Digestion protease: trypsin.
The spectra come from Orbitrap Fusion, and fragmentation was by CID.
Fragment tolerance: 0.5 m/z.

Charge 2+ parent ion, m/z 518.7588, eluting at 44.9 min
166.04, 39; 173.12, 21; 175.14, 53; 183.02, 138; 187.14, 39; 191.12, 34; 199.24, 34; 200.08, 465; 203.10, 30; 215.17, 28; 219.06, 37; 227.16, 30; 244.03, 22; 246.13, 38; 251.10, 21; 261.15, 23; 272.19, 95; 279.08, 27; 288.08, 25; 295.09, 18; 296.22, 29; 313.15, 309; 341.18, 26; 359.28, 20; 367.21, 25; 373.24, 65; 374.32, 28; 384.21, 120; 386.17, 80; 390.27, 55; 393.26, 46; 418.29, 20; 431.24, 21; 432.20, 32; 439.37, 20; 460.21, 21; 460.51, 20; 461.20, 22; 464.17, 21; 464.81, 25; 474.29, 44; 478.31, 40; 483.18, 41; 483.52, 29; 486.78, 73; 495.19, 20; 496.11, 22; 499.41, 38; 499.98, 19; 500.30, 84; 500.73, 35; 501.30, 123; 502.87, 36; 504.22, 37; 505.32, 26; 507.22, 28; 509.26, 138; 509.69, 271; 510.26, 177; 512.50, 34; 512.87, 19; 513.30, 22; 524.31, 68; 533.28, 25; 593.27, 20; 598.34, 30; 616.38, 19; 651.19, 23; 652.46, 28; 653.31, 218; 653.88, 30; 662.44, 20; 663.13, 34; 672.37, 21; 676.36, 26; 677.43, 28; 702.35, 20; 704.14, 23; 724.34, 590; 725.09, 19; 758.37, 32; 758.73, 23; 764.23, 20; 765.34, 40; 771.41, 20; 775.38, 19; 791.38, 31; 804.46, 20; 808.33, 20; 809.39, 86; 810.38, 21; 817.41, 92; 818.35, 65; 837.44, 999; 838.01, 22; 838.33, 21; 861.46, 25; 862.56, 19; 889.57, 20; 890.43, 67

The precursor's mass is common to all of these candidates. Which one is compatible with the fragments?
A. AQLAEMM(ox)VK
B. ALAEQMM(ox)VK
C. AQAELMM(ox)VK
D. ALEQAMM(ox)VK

Option A. Matched b and y ions: 13 for A, 8 for B, 9 for C and 7 for D.

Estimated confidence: fairly confident, 90%
Not ruled out: AQLAEM(ox)MVK - doubtful, 10%
Fragment ions for the first candidate:
y7: 837.44
y6: 724.34
b2: 200.08
b3: 313.15
parent-H2O^2+: 509.69
y5: 653.31
b2-NH3: 183.02
b4: 384.21
y4: 524.31
b8: 890.43
y3: 393.26
y2: 246.13
b7: 791.38
b3-NH3: 296.22
y4-NH3: 507.22
b4-NH3: 367.21